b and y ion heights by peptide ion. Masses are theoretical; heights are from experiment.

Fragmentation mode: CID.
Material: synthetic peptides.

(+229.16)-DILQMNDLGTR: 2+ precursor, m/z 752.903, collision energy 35
1059.5342=10000 (b7)
446.2722=8999 (y4)
699.4238=2900 (b4)
345.1971=2600 (b1)
571.3653=2300 (b3)
1047.5251=2100 (y9)
458.2812=2000 (b2)
1160.6093=1700 (y10)
806.3825=1400 (y7)
934.4411=1400 (y8)
830.4644=1200 (b5)
1172.6183=900 (b8)
944.5073=800 (b6)
675.3420=700 (y6)
1330.6874=400 (b10)
333.1881=300 (y3)
561.2991=300 (y5)
1229.6398=300 (b9)
524.2662=200 (y9++)

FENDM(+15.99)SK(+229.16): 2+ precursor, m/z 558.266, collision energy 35
420.2101=10000 (y5++)
463.3078=9399 (y2)
376.2757=6699 (y1)
610.3431=5601 (y3)
839.4130=4900 (y5)
506.1881=3501 (b4)
725.3701=3501 (y4)
277.1183=3000 (b2)
653.2236=2100 (b5)
391.1612=1400 (b3)
484.7314=1100 (y6++)
740.2556=1000 (b6)
363.1887=800 (y4++)
968.4556=200 (y6)

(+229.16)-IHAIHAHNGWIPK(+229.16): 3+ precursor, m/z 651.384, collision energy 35
473.3285=10000 (y2)
740.4122=6899 (b11++)
683.8701=4199 (b10++)
562.3198=3101 (b8++)
590.8305=2400 (b9++)
586.4125=2000 (y3)
505.2983=1600 (b7++)
872.5304=1600 (b6)
540.8112=1400 (y7++)
801.4933=1400 (b5)
829.5134=1300 (y5)
943.5563=1200 (y6)
664.4344=1100 (b4)
436.7688=900 (b6++)
376.2757=800 (y1)
401.2503=700 (b5++)
576.3298=700 (y8++)
772.4919=700 (y4)
551.3503=600 (b3)
805.4493=600 (y12++)
472.2818=400 (y6++)
480.3132=400 (b2)
343.2543=300 (b1)
701.4012=200 (y10++)
788.9385=200 (b12++)
1080.6152=200 (y7)
644.8593=100 (y9++)
736.9198=100 (y11++)
1009.5893=100 (b7)

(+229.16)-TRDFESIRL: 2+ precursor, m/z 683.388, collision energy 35
617.3617=10000 (y5)
764.4301=5425 (y6)
602.3459=5107 (b3)
488.3191=4148 (y4)
878.4570=3618 (b5)
879.4570=2554 (y7)
487.3190=1809 (b2)
539.7902=958 (b7++)
1078.5730=745 (b7)
375.2108=638 (b4++)
483.2481=532 (b6++)
401.2871=425 (y3)
749.4144=425 (b4)
440.2322=319 (y7++)
518.2827=319 (y8++)
965.4890=319 (b6)
288.2030=213 (y2)
331.2179=213 (b1)
1035.5582=106 (y8)

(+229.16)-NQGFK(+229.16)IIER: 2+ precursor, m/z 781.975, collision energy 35
694.9188=10000 (b8++)
630.3975=7002 (b7++)
573.8554=3701 (b6++)
344.2131=2400 (b1)
472.2717=2300 (b2)
517.8316=2300 (y6++)
530.3297=1899 (y4)
676.3616=1700 (b4)
610.3716=1600 (y8++)
444.2974=1300 (y5++)
529.2932=1100 (b3)
417.2456=800 (y3)
546.3423=700 (y7++)
304.1616=500 (y2)

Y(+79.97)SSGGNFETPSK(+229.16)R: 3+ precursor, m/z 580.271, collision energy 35
704.8727=10000 (y11++)
661.3568=5801 (y10++)
547.3138=3799 (y7++)
632.8460=2800 (y9++)
409.2583=2500 (y5++)
358.7345=2100 (y4++)
473.7796=2100 (y6++)
331.0690=1801 (b2)
532.3768=1801 (y2)
604.3353=1100 (y8++)
748.3887=900 (y12++)
418.1010=800 (b3)
475.1225=600 (b4)
646.1868=400 (b6)
782.8478=400 (b12++)
175.1190=300 (y1)
922.2979=300 (b8)
310.2081=200 (y3++)
793.2552=200 (b7)
619.4089=100 (y3)
716.4617=100 (y4)
817.5093=100 (y5)
1023.3455=100 (b9)